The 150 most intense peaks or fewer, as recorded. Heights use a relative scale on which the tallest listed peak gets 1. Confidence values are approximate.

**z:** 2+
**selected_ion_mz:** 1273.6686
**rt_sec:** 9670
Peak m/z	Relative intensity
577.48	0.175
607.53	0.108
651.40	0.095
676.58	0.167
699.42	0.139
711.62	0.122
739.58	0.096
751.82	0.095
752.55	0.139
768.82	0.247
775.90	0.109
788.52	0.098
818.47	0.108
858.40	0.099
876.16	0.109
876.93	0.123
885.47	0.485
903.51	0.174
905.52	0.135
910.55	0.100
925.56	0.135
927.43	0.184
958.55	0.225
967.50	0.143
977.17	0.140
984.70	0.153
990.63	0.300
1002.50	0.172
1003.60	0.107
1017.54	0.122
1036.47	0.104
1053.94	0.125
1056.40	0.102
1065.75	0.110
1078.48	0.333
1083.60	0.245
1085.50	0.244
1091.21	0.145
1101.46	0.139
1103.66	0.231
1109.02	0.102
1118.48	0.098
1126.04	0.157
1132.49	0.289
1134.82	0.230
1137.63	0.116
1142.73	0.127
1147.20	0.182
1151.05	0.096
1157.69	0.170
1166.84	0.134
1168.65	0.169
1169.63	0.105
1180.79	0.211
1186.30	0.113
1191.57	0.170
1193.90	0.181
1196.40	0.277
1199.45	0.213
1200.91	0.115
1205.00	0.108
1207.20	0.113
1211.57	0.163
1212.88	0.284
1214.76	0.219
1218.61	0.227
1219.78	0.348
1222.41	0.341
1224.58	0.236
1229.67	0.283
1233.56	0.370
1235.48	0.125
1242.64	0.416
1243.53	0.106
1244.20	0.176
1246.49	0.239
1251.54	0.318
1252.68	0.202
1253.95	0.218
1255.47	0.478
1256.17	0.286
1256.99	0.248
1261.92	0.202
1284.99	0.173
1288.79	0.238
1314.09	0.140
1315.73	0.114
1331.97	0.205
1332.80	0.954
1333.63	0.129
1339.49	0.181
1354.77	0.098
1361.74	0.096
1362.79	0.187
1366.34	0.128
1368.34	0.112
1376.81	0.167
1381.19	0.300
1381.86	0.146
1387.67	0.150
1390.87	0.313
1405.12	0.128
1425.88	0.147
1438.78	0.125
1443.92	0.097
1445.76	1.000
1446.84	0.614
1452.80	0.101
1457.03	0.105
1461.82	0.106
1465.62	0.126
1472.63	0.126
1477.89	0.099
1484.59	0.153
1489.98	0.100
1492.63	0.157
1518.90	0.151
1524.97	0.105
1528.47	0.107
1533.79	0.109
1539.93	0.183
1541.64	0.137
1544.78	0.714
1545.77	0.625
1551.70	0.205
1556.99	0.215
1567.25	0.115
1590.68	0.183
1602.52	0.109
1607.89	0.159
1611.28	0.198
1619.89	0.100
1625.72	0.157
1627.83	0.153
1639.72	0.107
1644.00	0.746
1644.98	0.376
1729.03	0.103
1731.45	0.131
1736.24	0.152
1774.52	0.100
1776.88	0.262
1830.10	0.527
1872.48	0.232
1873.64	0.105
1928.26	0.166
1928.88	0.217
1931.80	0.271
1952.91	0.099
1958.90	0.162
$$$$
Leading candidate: VSFGPQTWVVLNDINTVVEAMVK (confidence 0.99)
Modified residues: none
Chemical formula: C116H184N28O34S
Theoretical neutral mass: 2545.3250 Da
Explained intensity: 29%
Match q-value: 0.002
Protein match: Cytochrome P450 1A1 (CGI_10002510, K1PKR5)
Protein's organism: Magallana gigas
Residues whose order the peaks leave open: V1-G4, P5-T7, N12-D13, N15-V17, E19-K23
Interpreted peaks: y_5 (577.48); y_6 (676.58); b_7-H2O (699.42); b_8-H2O (885.47); b_8 (903.51); y_9 (990.63); b_9 (1002.50); b_9 13C (1003.60); y_19²⁺ (1078.48); b_10-H2O (1083.60); y_10 (1103.66); b_11 (1214.76); y_12-NH3 (1315.73); y_12 (1332.80); y_12 13C (1333.63); y_13 (1445.76); y_13 13C (1446.84); y_14 (1544.78); y_14 13C (1545.77); b_14 (1556.99); y_15 (1644.00); y_15 13C (1644.98); y_16 (1830.10)

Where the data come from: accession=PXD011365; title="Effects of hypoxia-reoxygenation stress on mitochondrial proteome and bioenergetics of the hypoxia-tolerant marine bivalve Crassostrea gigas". The sample is from Magallana gigas. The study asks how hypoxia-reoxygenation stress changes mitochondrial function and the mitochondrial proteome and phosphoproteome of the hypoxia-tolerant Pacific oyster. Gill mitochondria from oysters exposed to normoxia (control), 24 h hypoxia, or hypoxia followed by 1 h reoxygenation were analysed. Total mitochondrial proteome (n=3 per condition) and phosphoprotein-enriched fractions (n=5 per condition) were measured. Sample conditions: material: gill mitochondria; extract: phosphoprotein-enriched mitochondrial proteins. Proteolytic enzyme: trypsin. Which fragmentation method? CID. Fragment m/z values are accurate only to about 0.5.